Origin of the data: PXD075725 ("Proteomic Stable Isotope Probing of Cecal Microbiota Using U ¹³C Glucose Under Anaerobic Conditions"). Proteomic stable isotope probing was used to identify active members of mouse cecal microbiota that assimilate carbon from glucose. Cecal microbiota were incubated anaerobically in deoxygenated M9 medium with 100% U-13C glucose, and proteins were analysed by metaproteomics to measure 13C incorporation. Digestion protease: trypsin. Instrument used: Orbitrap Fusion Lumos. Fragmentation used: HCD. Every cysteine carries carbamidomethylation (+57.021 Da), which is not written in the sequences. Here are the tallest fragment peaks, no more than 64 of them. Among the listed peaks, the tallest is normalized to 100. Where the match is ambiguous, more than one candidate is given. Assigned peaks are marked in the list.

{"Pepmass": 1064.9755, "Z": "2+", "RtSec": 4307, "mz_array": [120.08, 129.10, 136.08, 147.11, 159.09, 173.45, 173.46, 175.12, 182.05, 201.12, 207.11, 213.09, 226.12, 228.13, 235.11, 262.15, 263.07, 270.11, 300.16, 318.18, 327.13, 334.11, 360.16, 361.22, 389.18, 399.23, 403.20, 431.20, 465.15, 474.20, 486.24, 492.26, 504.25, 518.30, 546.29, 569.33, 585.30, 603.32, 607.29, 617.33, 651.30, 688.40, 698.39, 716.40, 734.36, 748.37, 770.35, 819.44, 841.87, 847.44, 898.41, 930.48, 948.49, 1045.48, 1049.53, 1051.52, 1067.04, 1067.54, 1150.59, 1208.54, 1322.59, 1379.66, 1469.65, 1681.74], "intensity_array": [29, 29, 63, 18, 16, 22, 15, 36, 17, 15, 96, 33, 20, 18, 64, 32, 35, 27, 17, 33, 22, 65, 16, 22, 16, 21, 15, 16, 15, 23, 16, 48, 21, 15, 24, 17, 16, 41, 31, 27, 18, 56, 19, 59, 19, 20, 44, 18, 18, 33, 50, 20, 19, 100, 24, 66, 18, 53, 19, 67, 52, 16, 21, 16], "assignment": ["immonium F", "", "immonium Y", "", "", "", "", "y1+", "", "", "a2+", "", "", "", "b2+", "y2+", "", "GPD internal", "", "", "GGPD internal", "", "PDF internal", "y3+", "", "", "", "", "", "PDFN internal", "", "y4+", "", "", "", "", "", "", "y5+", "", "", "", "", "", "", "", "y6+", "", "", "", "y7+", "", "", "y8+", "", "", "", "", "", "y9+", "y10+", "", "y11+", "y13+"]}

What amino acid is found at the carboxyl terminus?
The residue is arginine (R).

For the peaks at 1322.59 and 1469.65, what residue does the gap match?
A difference of 147.06 is observed; it matches phenylalanine (F), residue mass 147.07.

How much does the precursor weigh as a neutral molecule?
Subtract 1.00728 from the m/z and multiply the result by 2: 2127.936 Da.

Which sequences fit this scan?
AYVGGPDFNYFQYDMVSR
Probability correct: 99%
Other candidates: none close

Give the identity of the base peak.
The peak at m/z 1045.48 is y8+: the last 8 residues (FQYDMVSR), charge 1+.

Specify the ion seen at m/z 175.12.
Peak at m/z 175.12, assigned y1+: the last residue (R), charge 1+.